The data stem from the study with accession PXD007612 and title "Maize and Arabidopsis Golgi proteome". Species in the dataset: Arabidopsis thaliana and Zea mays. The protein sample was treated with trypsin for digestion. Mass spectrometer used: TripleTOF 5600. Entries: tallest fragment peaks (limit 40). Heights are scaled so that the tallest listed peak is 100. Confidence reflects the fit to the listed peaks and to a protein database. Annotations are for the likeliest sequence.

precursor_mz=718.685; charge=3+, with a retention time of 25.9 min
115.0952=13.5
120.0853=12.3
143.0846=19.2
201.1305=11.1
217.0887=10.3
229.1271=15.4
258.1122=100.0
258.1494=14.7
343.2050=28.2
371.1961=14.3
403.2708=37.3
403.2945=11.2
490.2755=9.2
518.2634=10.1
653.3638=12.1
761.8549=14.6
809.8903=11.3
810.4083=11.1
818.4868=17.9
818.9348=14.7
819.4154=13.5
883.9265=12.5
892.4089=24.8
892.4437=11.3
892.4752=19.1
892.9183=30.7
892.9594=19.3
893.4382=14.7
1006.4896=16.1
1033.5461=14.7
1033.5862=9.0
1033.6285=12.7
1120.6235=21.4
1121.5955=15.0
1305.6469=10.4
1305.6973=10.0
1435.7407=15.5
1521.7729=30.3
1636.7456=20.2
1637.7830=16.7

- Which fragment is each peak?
  403.2708  y3
818.4868  y7
1033.5461  y9
1120.6235  y10
1305.6973  y12
653.3638  y12²⁺
1521.7729  y14
1636.7456  y15
818.9348  y15²⁺
892.4437  y16²⁺
1006.4896  y18²⁺
143.0846  b2
258.1122  b3
371.1961  b4
518.2634  b5
258.1494  y2-NH3
809.8903  y15-H2O²⁺
810.4083  y15-NH3²⁺
883.9265  y16-NH3²⁺
343.2050  a4
490.2755  a5
217.0887  int. SE
120.0853  Imm-F
892.9594  y16²⁺+i

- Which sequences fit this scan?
  AADLFDSEGQSSQSNTIKQK
Estimated probability: 99%

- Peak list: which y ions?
  y3, y7, y9, y10, y12, y14, y15, y16 and y18.